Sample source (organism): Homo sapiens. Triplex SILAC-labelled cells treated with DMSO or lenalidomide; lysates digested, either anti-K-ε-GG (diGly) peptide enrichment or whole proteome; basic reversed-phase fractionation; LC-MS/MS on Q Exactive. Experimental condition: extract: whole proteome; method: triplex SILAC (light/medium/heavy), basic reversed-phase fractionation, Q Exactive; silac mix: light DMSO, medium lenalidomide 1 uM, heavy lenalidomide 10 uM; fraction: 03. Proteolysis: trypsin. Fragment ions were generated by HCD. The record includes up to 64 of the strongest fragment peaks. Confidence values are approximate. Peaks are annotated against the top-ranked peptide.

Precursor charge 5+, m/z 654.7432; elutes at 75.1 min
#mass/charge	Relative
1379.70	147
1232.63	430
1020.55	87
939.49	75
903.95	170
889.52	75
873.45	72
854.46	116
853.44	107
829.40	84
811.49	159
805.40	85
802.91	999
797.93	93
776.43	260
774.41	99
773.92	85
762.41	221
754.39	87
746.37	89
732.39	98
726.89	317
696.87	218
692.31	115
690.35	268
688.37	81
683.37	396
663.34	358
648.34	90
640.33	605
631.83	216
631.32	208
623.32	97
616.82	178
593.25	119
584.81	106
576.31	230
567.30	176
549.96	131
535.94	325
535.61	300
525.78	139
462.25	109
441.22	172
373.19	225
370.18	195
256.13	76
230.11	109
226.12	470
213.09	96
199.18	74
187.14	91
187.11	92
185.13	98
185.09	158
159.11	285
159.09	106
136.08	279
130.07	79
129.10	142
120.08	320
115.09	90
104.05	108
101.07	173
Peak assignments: 101.07 is immonium Q, 104.05 is immonium M, 120.08 is immonium F, 129.10 is y1-H2O, 159.09 is immonium W, 185.09 is int PD-CO, 185.13 is int IA, 213.09 is int PD, 226.12 is int PQ, 230.11 is int TQ, 373.19 is int PQF, 525.78 is b10^2+, 535.61 is y14^3+, 535.94 is y14^3+ isotope, 567.30 is b11-H2O^2+, 576.31 is y5, 616.82 is y11^2+, 631.32 is b12-H2O^2+, 631.83 is b12-NH3^2+, 640.33 is b12^2+, 663.34 is y6, 688.37 is b13-NH3^2+, 690.35 is y12^2+, 696.87 is b13^2+, 732.39 is b14^2+, 754.39 is y13^2+, 773.92 is b15-H2O^2+, 774.41 is b15-NH3^2+, 776.43 is y7, 802.91 is y14^2+, 853.44 is y15^2+, 873.45 is b17-NH3^2+, 889.52 is y8, 903.95 is y16^2+, 939.49 is y17^2+, 1020.55 is y9, 1232.63 is y11, 1379.70 is y12
Ranking:
1. GTLKGHNGWVTQIATTPQFPDMILSASRDK - 90%
Modifications: none; Calculated mass: 3268.6663 Da; Share of listed intensity explained: 68%; From protein: Small ribosomal subunit protein RACK1 (RACK1, P63244); Location: 9-38; Neutral mass: 3268.680 Da; Order taken from the database: G1-V10, T11-Q12, P20-D21, A26-K30